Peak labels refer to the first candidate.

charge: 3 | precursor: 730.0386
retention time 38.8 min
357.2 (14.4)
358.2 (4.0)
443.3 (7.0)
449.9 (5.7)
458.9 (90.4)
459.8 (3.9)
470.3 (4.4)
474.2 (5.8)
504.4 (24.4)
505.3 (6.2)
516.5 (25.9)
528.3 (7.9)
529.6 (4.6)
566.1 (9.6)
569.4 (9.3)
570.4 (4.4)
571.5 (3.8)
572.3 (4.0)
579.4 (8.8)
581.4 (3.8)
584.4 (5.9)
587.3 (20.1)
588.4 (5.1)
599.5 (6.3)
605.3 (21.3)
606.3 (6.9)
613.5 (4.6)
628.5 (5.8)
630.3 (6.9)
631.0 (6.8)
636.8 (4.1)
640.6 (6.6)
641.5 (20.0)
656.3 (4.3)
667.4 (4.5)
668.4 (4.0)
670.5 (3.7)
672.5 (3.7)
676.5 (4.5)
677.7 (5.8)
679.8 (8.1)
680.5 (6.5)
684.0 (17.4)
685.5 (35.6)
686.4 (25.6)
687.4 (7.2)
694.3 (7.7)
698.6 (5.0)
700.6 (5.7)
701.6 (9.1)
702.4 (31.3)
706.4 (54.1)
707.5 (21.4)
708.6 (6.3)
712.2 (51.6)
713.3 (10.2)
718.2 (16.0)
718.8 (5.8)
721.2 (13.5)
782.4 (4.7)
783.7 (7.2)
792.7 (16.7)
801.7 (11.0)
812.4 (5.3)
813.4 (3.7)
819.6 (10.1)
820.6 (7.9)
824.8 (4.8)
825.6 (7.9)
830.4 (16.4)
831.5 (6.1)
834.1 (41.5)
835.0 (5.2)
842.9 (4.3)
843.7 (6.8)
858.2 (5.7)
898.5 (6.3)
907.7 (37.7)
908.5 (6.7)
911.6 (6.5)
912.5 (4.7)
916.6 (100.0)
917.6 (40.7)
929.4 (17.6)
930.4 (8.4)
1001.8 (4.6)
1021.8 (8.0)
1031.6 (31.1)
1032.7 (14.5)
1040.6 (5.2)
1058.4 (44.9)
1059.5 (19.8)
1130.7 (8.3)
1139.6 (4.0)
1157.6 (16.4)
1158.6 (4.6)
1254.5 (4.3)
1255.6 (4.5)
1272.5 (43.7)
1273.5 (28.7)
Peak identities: 357.2 (y3), 358.2 (y3 iso1), 458.9 (y8^2+), 474.2 (b5), 504.4 (y4), 505.3 (y4 iso1), 516.5 (y9^2+), 566.1 (y10^2+), 579.4 (b11^2+), 587.3 (b6), 605.3 (y5), 606.3 (y5 iso1), 630.3 (y11^2+), 636.8 (b12^2+), 679.8 (y12^2+), 685.5 (b13^2+), 706.4 (y6), 707.5 (y6 iso1), 792.7 (b15^2+ or y14-H2O^2+), 801.7 (y14^2+), 819.6 (y7), 830.4 (b8), 831.5 (b8 iso1), 834.1 (b16-H2O^2+), 842.9 (b16^2+), 898.5 (y8-H2O), 907.7 (b17-H2O^2+), 916.6 (y8), 917.6 (y8 iso1), 929.4 (b9), 930.4 (b9 iso1), 1031.6 (y9), 1032.7 (y9 iso1), 1058.4 (b10), 1059.5 (b10 iso1), 1130.7 (y10), 1157.6 (b11), 1158.6 (b11 iso1), 1254.5 (b12-H2O), 1272.5 (b12), 1273.5 (b12 iso1)
Suggested sequence: ADGTEINEVEVDPITTFPLK
Confidence in the match: secure, 99%
Mods: none
Matched intensity: 66%
Backbone bonds with an ion: 12 of 19
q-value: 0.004
From protein: Collagen alpha-1(XIV) chain (COL14A1, Q05707)
Protein positions: 572-591
Residues the ladder does not order: A1-E5, N7-E8, P18-K20

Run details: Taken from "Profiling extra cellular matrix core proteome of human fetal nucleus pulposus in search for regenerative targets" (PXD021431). The sample originates from Homo sapiens. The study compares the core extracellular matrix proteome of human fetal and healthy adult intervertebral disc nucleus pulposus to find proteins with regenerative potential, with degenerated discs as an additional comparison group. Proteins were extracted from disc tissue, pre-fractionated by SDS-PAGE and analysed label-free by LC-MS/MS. Recorded for this sample: material: nucleus pulposus tissue; extract: total protein (RIPA and 2% SDS), SDS-PAGE pre-fractionated. Protease: trypsin. Spectra were acquired by CID fragmentation; the instrument was LTQ Orbitrap Velos. Low-resolution MS/MS; allow 0.5 m/z on fragment masses.